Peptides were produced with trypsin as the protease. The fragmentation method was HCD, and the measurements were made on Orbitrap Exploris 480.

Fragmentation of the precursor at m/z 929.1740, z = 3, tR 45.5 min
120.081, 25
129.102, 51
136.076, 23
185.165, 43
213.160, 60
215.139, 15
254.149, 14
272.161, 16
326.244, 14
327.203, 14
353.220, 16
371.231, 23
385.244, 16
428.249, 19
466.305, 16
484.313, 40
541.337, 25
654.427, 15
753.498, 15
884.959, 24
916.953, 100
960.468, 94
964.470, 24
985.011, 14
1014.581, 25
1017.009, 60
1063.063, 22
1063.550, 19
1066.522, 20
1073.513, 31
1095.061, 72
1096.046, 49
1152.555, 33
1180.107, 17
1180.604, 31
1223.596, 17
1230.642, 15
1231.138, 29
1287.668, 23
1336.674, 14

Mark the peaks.
y(8)+ = 964.470, y(10)+ = 1152.555, y(11)+ = 1223.596, y(12)+ = 1336.674, y(17)++ = 916.953, y(18)++ = 960.468, y(19)++ = 1017.009, y(21)++ = 1095.061, y(23)++ = 1180.107, y(24)++ = 1230.642, b(2)+ = 213.160, b(3)+ = 326.244, b(5)+ = 484.313, b(7)+ = 654.427, b(8)+ = 753.498, y(17)-CH4SO++ = 884.959, y(19)-CH4SO++ = 985.011, y(21)-CH4SO++ = 1063.063, b(5)-H2O+ = 466.305, a(2)+ = 185.165, internal-IT = 215.139, internal-ITG-H2O = 254.149, internal-ITG = 272.161, internal-GIGV = 327.203, internal-VITG = 371.231, internal-ITGI = 385.244, y(23)++ iso1 = 1180.604, y(24)++ iso1 = 1231.138

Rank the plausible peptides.
- IVITGIGVISPLGNDLASTWEAM[+15.9949]KAGR 99%

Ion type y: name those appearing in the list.
y8, y10, y11, y12, y17, y18, y19, y21, y23 and y24.

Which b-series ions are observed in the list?
b2, b3, b5, b7 and b8.

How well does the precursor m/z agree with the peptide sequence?
The calculated m/z is 929.1687, so the error is +5.7 ppm.

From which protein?
3-oxoacyl-[acyl-carrier-protein] synthase 2 (Amuc_1327, B2UKM8), residues 6 to 32.